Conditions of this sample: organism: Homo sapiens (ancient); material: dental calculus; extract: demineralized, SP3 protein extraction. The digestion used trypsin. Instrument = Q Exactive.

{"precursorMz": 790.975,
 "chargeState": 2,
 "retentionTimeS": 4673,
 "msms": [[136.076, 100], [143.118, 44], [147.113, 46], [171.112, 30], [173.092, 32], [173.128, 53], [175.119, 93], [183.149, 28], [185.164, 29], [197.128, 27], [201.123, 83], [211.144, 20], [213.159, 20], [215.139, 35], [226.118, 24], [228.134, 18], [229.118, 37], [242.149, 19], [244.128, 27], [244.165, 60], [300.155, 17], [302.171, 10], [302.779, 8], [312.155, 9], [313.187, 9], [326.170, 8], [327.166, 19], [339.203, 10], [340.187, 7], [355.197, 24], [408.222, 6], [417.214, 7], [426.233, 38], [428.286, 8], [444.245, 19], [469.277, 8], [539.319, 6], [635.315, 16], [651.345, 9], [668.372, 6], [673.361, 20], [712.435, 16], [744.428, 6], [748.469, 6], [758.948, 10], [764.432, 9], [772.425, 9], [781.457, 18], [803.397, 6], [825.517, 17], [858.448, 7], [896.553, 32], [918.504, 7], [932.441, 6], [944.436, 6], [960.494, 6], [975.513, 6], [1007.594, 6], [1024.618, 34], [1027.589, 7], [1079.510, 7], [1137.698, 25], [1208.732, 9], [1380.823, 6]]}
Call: TVTAAIQAINGIALPK
Confidence in the match: 0.99
PTMs: none; Bond coverage: 11 of 15; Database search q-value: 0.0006; Order not shown by the fragments: T1-V2, N10-I12, A13-L14
Marked peaks: 147.113 (y(1)), 244.165 (y(2)), 428.286 (y(4)), 712.435 (y(7)), 825.517 (y(8)), 896.553 (y(9)), 1024.618 (y(10)), 1137.698 (y(11)), 1208.732 (y(12)), 1380.823 (y(14)), 201.123 (b(2)), 302.171 (b(3)), 444.245 (b(5)), 1007.594 (y(10)-NH3), 355.197 (b(4)-H2O), 426.233 (b(5)-H2O), 539.319 (b(6)-H2O), 173.128 (a(2)), 226.118 (internal TAA-H2O), 242.149 (internal GIA), 244.128 (internal TAA), 313.187 (internal AIQ)